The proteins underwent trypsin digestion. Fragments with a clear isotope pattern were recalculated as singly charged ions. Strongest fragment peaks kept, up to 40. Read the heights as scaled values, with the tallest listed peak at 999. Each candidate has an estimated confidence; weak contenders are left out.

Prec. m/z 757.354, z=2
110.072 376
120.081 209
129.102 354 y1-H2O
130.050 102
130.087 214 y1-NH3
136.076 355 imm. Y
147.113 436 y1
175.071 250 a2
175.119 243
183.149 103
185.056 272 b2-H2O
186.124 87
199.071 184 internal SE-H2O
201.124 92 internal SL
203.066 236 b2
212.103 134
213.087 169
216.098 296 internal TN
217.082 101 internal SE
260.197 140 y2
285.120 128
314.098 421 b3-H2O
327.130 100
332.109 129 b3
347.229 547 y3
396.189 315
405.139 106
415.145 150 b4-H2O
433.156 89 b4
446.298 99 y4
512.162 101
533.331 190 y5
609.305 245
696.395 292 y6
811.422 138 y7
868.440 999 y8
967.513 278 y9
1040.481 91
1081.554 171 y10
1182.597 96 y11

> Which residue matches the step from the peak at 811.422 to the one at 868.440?
The distance between the peaks is 57.018, which fits the residue mass of glycine (G), 57.021.

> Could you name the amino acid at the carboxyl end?
Lysine, i.e. K.

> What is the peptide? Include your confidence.
DSETNVGDYSVSLK (firm)

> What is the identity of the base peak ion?
mz=868.440; ion=y8; description=the last 8 residues (GDYSVSLK), charge 1+